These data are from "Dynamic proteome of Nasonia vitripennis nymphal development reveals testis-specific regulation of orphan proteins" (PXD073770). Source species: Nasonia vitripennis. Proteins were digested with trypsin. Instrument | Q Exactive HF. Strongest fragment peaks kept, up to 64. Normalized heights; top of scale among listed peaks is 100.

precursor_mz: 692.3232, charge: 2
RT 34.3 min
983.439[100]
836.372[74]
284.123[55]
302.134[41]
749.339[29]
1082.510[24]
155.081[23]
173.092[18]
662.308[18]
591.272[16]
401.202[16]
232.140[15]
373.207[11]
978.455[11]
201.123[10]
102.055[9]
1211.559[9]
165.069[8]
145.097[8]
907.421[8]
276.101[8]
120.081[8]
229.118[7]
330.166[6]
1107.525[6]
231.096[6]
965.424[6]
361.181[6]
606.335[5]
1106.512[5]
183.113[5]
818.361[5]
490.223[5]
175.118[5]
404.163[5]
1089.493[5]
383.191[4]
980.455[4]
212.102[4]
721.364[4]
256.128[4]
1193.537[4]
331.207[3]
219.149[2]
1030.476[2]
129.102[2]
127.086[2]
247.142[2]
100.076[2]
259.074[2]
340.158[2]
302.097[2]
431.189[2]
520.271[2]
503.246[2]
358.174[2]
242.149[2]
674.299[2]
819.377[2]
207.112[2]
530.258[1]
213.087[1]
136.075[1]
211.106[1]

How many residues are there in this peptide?
13 amino acid residues.

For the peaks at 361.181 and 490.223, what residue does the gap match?
The peaks are 129.042 apart, matching glutamate (E) with residue mass 129.043.

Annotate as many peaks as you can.
175.118 (y1+ +R), 232.140 (y2+ +G), 361.181 (y3+ +E), 490.223 (y4+ +E), 591.272 (y5+ +T), 662.308 (y6+ +A), 749.339 (y7+ +S), 836.372 (y8+ +S), 983.439 (y9+ +F), 1082.510 (y10+ +V), 1211.559 (y11+ +E), 173.092 (b2+ +AT), 302.134 (b3+ +E), 401.202 (b4+ +V), 818.361 (y8-H2O+), 965.424 (y9-H2O+), 1193.537 (y11-H2O+), 155.081 (b2-H2O+), 284.123 (b3-H2O+), 383.191 (b4-H2O+), 530.258 (b5-H2O+), 145.097 (a2+), 373.207 (a4+), 201.123 (internal-EV-CO), 211.106 (internal-EV-H2O), 213.087 (internal-TE-H2O), 219.149 (internal-VF-CO), 229.118 (internal-EV), 231.096 (internal-TE), 247.142 (internal-VF), 330.166 (internal-TEV), 102.055 (imm(E)), 120.081 (imm(F))

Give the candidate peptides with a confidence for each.
ATEVFSSATEEGR (firm)
Likely interfering peptide: M(+15.99)QQAADDFQVGR, charge 2, m/z 691.31; its peaks: 276.101 (b2+), 331.207 (y3+), 606.335 (y5+), 721.364 (y6+), 907.421 (y8+), 978.455 (y9+), 1106.512 (y10+)